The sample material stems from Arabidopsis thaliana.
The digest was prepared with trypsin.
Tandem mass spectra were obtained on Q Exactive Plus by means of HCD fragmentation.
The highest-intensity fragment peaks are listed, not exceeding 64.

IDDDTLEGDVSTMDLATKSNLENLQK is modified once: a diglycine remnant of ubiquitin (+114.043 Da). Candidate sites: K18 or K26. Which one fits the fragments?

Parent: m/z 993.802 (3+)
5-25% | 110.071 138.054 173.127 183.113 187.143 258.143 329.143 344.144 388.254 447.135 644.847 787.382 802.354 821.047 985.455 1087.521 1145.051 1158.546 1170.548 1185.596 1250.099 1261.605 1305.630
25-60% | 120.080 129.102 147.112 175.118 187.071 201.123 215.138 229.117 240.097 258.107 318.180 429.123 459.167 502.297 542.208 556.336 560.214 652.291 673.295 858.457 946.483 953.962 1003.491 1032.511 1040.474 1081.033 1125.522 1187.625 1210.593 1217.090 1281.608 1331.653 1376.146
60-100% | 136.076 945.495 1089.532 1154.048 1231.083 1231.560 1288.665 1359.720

Placement on K18 fits y1+ at 147.112, y3+ at 388.254 and y8+ at 945.495; placement on K26 does not. The location is K18: IDDDTLEGDVSTMDLATK(gg)SNLENLQK.

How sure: 90%
Assignments: 147.11 y1+ +K, 388.25 y3+ +LQ, 502.30 y4+ +N, 858.46 y7+ +NLE, 945.50 y8+ +S, 1187.63 y9+ +K(gg), 1288.67 y10+ +T, 644.85 y10++, 1359.72 y11+ +A, 953.96 y16++, 1003.49 y17++ +V, 1089.53 y19++ +GD, 1154.05 y20++ +E, 1210.59 y21++ +L, 1376.15 y24++ +DDT, 229.12 b2+ +ID, 344.14 b3+ +D, 459.17 b4+ +D, 560.21 b5+ +T, 673.30 b6+ +L, 802.35 b7+ +E, 129.10 y1-H2O+, 258.14 y2-NH3+, 1081.03 y19-NH3++, 1145.05 y20-H2O++, 542.21 b5-H2O+, 201.12 a2+, 187.07 int EG, 187.14 int TL-CO, 215.14 int TL, 447.14 int DDDT